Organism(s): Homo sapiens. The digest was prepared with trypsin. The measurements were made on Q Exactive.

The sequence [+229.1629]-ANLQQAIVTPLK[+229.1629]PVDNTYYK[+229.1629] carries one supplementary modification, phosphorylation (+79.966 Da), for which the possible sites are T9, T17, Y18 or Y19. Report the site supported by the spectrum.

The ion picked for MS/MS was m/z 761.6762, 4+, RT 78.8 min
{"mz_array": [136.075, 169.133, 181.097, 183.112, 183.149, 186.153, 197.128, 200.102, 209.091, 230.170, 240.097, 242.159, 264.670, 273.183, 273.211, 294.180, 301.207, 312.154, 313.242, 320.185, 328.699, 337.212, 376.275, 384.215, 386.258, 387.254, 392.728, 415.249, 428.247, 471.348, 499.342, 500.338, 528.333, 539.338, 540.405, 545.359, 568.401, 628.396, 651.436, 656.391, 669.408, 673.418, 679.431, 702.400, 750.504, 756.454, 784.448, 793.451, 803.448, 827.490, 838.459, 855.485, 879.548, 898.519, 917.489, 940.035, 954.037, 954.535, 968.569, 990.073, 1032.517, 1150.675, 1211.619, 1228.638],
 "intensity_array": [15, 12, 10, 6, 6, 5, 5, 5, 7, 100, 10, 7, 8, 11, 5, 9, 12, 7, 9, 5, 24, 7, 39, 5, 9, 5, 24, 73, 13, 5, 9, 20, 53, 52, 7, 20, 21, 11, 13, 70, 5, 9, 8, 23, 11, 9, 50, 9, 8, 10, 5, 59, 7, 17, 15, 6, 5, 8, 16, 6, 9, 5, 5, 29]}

The location is T9: [+229.1629]-ANLQQAIVT[+79.9663]PLK[+229.1629]PVDNTYYK[+229.1629]. Take y11++ at 898.519, y5 at 917.489 and y8 at 1228.638: this evidence fits T9 and not T17. When tested against y3 at 702.400, y11++ at 898.519 and y8 at 1228.638, the placement at T9 holds and the placement at Y18 does not. The evidence from y2 at 539.338, y3 at 702.400 and y8 at 1228.638 fits T9 and not Y19.

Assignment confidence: 0.99
Fragment matches:
ion	m/z
y1	376.275
y2	539.338
y3	702.400
y4	803.448
y5	917.489
y6	1032.517
y8	1228.638
y9++	793.451
y11++	898.519
b1	301.207
b2	415.249
b3	528.333
b4	656.391
b5	784.448
b6	855.485
b7	968.569
y8-NH3	1211.619
y12-H3PO4++	940.035
b6-NH3	838.459
b9-H3PO4	1150.675
a1	273.211
a2	387.254
a3	500.338
a4	628.396
a5	756.454
a6	827.490
internal PV-CO	169.133
internal PV	197.128
internal QA	200.102
internal PVD	312.154
internal LK[+229.1629]	471.348
internal PLK[+229.1629]	568.401
internal K[+229.1629]PVD	669.408
internal PLK[+229.1629]PVD	879.548
Imm-Y	136.075
intact tag	230.170